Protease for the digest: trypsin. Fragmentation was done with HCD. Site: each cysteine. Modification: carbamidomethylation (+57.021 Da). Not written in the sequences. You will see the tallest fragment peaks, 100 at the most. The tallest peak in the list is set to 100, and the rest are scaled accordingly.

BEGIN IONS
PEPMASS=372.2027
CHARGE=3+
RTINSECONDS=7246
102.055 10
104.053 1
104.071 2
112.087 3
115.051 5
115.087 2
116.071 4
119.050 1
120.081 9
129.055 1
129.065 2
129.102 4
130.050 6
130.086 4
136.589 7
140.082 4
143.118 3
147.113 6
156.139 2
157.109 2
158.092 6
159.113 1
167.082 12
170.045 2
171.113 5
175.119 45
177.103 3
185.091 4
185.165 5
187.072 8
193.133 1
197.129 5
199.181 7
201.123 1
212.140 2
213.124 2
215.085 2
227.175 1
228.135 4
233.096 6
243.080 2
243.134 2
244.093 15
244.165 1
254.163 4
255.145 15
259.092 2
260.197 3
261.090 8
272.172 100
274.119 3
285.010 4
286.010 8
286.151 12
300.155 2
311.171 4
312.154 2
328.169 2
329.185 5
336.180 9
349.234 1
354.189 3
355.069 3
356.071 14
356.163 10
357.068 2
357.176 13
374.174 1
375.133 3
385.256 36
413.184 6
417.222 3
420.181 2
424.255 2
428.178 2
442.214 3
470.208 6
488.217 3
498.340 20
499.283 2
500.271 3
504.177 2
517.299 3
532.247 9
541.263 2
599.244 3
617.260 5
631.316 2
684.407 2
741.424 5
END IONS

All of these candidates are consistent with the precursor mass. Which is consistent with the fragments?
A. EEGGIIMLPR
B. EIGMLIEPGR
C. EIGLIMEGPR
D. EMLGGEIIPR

Final answer: D, EMLGGEIIPR. Matched ions (b and y): 6 for A, 4 for B, 5 for C and 12 for D.

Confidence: 99%
Fragment annotation: 175.119 = y(1), 272.172 = y(2), 136.589 = y(2)(2+), 385.256 = y(3), 193.133 = y(3)(2+), 498.340 = y(4), 684.407 = y(6), 741.424 = y(7), 261.090 = b(2), 374.174 = b(3), 488.217 = b(5), 617.260 = b(6), 157.109 = y(1)-H2O, 158.092 = y(1)-NH3, 254.163 = y(2)-H2O, 255.145 = y(2)-NH3, 243.080 = b(2)-H2O, 356.163 = b(3)-H2O, 413.184 = b(4)-H2O, 470.208 = b(5)-H2O, 599.244 = b(6)-H2O, 102.055 = a(1), 233.096 = a(2), 115.051 = internal-GG, 143.118 = internal-LG-CO, 171.113 = internal-LG, 187.072 = internal-GE, 199.181 = internal-II-CO, 227.175 = internal-II, 228.135 = internal-LGG, 243.134 = internal-EI, 244.093 = internal-GGE, 300.155 = internal-GEI, 357.176 = internal-LGGE, 104.053 = immonium M, 112.087 = immonium R-NH3